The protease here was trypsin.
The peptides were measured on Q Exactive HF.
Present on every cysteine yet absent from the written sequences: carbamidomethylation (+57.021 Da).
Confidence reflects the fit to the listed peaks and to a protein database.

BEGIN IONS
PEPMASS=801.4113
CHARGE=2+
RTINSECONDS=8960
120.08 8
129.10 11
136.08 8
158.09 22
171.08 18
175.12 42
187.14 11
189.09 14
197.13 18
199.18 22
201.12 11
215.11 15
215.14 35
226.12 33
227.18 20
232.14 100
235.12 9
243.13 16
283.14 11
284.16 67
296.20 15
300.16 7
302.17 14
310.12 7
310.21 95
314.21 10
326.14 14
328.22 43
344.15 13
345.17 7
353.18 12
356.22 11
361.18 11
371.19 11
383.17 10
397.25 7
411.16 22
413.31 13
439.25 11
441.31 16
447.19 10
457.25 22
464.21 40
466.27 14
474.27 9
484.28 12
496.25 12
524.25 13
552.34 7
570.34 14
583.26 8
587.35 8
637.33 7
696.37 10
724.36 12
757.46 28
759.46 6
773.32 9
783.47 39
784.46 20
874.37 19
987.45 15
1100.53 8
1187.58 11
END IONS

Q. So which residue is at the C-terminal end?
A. Y = tyrosine.

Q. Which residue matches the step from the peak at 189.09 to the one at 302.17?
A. The gap equals 113.08 and corresponds to leucine or isoleucine (L/I), which has a residue mass of 113.08.

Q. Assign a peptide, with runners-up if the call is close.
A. STLLSLITGDHPQGY
Probability correct: 0.99

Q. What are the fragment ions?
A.
464.21  y4+
773.32  y7+
874.37  y8+
987.45  y9+
1100.53  y10+
1187.58  y11+
189.09  b2+
302.17  b3+
447.19  y4-NH3+
171.08  b2-H2O+
284.16  b3-H2O+
397.25  b4-H2O+
484.28  b5-H2O+
283.14  PQG internal
296.20  LLS-H2O internal
310.12  GDH internal
310.21  TLL-H2O internal
314.21  LLS internal
328.22  TLL internal
411.16  TGDH internal
136.08  immonium Y

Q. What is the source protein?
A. Molybdenum transport ATP-binding protein (Photorepair protein) (modF, B4EST1, Proteus mirabilis), residues 300 to 314.

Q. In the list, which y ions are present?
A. y4, y7, y8, y9, y10 and y11.